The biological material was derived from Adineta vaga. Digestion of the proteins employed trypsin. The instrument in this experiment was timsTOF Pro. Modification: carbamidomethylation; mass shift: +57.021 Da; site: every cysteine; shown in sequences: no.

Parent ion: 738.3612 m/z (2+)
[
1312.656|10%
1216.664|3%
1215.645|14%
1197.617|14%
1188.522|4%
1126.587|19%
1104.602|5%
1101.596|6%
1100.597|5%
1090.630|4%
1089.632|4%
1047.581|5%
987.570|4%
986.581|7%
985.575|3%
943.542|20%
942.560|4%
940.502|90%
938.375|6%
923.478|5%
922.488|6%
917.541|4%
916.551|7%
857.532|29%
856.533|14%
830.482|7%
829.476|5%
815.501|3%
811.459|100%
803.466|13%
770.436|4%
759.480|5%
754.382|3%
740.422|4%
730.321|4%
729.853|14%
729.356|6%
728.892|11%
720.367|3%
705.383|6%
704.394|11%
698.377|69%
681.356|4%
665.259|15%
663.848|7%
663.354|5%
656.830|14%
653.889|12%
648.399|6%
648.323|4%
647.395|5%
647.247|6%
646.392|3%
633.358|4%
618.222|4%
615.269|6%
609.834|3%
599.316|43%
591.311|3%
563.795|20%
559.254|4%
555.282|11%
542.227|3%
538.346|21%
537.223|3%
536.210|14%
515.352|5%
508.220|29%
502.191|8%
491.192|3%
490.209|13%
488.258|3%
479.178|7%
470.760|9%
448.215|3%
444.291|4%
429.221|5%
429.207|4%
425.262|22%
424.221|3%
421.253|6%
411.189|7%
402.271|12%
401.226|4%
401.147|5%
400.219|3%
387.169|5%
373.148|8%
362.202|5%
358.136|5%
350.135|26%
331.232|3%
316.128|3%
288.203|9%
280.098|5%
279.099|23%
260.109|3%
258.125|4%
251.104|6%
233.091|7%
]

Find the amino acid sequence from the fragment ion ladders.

Precursor m/z = 738.3612, charge = 2+, neutral mass = 1474.708 Da.

y series (read from the C-terminus; start 19.018, water plus a proton):
y2 288.203: +269.185 = maybe L/I + R; order not shown
y3 425.262: +137.059 = H
y4 538.346: +113.084 = L/I
y5 698.377: +160.031 = C(+57.02)
y6 811.459: +113.082 = L/I
y7 940.502: +129.043 = E
y8 1126.587: +186.085 = W
y9 1197.617: +71.030 = A
y10 1312.656: +115.039 = D
Gap between the last y ion and the whole peptide (MH+): 163.06 = Y

b ions, from the N-terminus, starting at a proton (1.007):
b2 279.099: +278.092 = maybe D + Y, or F + M, or M + M(+15.99); order not shown
b3 350.135: +71.036 = A
b4 536.210: +186.075 = W
b5 665.259: +129.049 = E
b7 938.375: +273.116 = maybe C(+57.02) + L/I, or S + W; order not shown
b9 1188.522: +250.147 = maybe H + L/I; order not shown
MH+ minus water minus the last b ion: 269.18 = maybe L/I + R; order not shown

These singly charged ions give only part of the sequence: YDAWELCLH<gap 269.185>. L stands for leucine or isoleucine, which have the same mass.

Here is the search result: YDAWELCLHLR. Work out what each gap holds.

269.185 Da is LR, whose residues add up to 269.185.
Calculated mass 1474.703 Da; observed 1474.708 Da.

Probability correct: 99%
Assigned peaks:
288.203  y2
425.262  y3
538.346  y4
698.377  y5
811.459  y6
940.502  y7
470.760  y7^2
1126.587  y8
563.795  y8^2
1197.617  y9
599.316  y9^2
1312.656  y10
656.830  y10^2
279.099  b2
350.135  b3
536.210  b4
665.259  b5
938.375  b7
1188.522  b9
681.356  y5-17
922.488  y7-18
923.478  y7-17
555.282  y8-17^2
648.323  y10-17^2
647.247  b5-18
251.104  a2
508.220  a4
729.356  precursor-18^2
729.853  precursor-17^2
258.125  internal-AW
316.128  internal-WE
373.148  internal-DAW
387.169  internal-AWE
502.191  internal-DAWE